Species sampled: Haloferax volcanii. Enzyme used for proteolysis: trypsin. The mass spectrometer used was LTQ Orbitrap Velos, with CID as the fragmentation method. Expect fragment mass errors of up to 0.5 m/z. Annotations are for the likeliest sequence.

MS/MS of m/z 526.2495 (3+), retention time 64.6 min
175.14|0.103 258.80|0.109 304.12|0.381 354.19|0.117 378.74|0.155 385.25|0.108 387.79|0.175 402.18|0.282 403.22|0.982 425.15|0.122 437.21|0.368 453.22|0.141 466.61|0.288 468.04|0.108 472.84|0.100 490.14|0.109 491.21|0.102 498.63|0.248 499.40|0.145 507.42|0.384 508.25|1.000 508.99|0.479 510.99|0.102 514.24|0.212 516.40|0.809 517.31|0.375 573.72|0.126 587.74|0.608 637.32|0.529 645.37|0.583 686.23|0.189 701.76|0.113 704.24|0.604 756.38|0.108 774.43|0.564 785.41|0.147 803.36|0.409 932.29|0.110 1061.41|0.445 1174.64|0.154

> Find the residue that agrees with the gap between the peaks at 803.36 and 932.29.
With a residue mass of 129.04, glutamate (E) matches the gap of 128.93.

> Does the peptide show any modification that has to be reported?
No modification to report.

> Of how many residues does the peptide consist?
Peptide length = 14 residues.

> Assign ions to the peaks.
m/z 175.14: y1
m/z 403.22: y3
m/z 516.40: y4
m/z 258.80: y4^2+
m/z 645.37: y5
m/z 774.43: y6
m/z 387.79: y6^2+
m/z 437.21: y7^2+
m/z 472.84: y8^2+
m/z 1174.64: y10
m/z 704.24: b7
m/z 803.36: b8
m/z 402.18: b8^2+
m/z 932.29: b9
m/z 466.61: b9^2+
m/z 1061.41: b10
m/z 637.32: b12^2+
m/z 701.76: b13^2+
m/z 385.25: y3-H2O
m/z 756.38: y6-H2O
m/z 514.24: b5-H2O
m/z 686.23: b7-H2O
m/z 785.41: b8-H2O
m/z 304.12: y2 or a3
m/z 587.74: b11^2+ or y10^2+
m/z 517.31: y4 13C

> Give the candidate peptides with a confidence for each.
TDDAETAVEEIVER 99%

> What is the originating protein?
TATA-box-binding protein 2 (tbp2, D4H071), residues 165 to 178.

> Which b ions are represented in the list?
b7, b8, b9, b10, b12 and b13.

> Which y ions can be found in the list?
y1, y3, y4, y5, y6, y7, y8 and y10.